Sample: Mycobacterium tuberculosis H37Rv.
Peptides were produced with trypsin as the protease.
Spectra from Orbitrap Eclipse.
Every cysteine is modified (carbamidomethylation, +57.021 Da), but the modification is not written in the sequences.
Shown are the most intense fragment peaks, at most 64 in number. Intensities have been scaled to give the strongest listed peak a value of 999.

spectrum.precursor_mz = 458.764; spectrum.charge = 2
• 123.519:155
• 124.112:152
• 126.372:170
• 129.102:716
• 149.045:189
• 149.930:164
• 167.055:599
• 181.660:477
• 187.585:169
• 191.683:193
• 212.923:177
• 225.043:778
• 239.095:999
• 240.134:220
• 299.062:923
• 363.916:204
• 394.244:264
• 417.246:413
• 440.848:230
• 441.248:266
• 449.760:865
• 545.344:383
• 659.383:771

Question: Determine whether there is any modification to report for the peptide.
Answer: No, nothing to report.

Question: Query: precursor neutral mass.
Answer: 915.513 Da, calculated as (m/z − 1.00728) × 2.

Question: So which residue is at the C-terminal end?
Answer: Residue: arginine (R).

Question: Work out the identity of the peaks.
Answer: 417.25 = y3+ +LER; 545.34 = y4+ +K; 659.38 = y5+ +N; 394.24 = y6++ +K; 240.13 = b2-H2O+; 449.76 = precursor-H2O++

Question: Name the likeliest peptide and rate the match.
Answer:
#1 EKNKLER - 0.98